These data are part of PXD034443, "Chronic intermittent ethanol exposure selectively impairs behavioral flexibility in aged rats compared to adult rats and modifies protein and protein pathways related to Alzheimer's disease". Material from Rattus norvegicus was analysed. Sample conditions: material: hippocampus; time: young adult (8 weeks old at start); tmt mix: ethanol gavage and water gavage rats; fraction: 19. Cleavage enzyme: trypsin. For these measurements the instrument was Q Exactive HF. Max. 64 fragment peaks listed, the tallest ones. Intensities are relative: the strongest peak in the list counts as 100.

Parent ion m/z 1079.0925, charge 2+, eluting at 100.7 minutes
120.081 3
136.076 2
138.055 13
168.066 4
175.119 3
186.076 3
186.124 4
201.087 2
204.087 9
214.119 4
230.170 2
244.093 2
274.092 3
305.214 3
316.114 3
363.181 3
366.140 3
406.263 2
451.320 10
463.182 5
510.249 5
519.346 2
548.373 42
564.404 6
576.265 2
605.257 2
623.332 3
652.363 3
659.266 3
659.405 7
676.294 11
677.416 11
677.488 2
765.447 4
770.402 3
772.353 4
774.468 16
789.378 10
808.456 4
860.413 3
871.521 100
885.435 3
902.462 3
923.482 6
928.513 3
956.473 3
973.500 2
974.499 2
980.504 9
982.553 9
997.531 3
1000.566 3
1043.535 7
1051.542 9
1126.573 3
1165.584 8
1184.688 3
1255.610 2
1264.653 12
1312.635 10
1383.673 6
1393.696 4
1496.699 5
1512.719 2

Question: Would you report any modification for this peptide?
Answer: Yes. Reportable: a TMTpro tag on K17.

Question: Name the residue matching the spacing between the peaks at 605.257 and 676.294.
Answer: They sit 71.037 apart, and that matches alanine (A) (residue mass 71.037).

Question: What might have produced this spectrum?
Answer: NVFDEAILAALEPPEPK(tmtpro) (confidence 99%)

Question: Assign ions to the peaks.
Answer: Imm-F = 120.081, a2 = 186.124, int(EA) = 201.087, b2 = 214.119, tag ion = 305.214, int(DEA) = 316.114, y1 = 451.320, int(FDEA) = 463.182, y2 = 548.373, b5 = 605.257, b6-NH3 = 659.266, y3-H2O = 659.405, b6 = 676.294, y3 = 677.416, b7-NH3 = 772.353, y4 = 774.468, b7 = 789.378, y5 = 871.521, b8-NH3 = 885.435, b8 = 902.462, b9-NH3 = 956.473, b9 = 973.500, b9+i = 974.499, y6-H2O = 982.553, y6 = 1000.566, y8 = 1184.688

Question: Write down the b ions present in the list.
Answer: b2, b5, b6, b7, b8 and b9.

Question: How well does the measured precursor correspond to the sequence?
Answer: The calculated m/z comes out at 1079.0918, for an error of +0.7 ppm.

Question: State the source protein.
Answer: Cell division control protein 42 homolog (Cdc42, Q8CFN2), residues 167 to 183.